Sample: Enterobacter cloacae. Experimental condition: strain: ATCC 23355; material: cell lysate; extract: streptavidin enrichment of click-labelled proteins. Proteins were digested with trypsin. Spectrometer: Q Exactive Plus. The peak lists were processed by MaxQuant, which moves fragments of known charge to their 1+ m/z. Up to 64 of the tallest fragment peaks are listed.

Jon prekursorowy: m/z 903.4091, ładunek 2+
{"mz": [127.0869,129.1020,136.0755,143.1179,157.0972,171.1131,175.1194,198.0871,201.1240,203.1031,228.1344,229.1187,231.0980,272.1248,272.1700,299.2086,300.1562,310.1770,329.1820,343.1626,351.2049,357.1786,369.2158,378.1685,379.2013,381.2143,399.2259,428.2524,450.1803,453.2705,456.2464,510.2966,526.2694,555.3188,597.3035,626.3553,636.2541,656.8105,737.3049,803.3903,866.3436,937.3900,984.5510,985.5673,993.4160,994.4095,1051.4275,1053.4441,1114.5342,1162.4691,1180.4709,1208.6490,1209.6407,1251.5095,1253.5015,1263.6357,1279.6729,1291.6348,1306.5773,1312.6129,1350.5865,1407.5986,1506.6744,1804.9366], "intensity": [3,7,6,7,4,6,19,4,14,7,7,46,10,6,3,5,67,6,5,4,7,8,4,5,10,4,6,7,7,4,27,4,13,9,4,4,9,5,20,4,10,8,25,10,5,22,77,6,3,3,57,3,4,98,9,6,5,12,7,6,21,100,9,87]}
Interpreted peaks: 129.10 -> int(VG-CO), 143.12 -> int(AV-CO), 157.10 -> int(VG), 171.11 -> int(AV), 175.12 -> y1, 201.12 -> a2, 203.10 -> int(ET-CO), 228.13 -> int(AVG), 229.12 -> b2, 231.10 -> int(ET), 300.16 -> b3, 357.18 -> int(GVAE), 381.21 -> b4-H2O, 399.23 -> b4, 428.25 -> a5, 450.18 -> y3, 456.25 -> b5, 555.32 -> b6, 626.36 -> b7, 636.25 -> y4, 737.30 -> y5, 866.34 -> y6, 937.39 -> y7, 994.41 -> y8, 1051.43 -> y9, 1162.47 -> y10-H2O, 1180.47 -> y10, 1251.51 -> y11, 1350.59 -> y12, 1407.60 -> y13, 1506.67 -> y14
Best hit: DLAVGVAEGGAETWC(cam)DR
Confidence: 0.99
Mods: carbamidomethylation on C15; Elemental formula: C75H116N22O28S; Theoretical neutral mass: 1804.8050 Da; Precursor mass error: -0.8 ppm; Share of listed intensity explained: 71%; Measured neutral mass: 1804.804 Da; Order taken from the database: D1-L2, C15-D16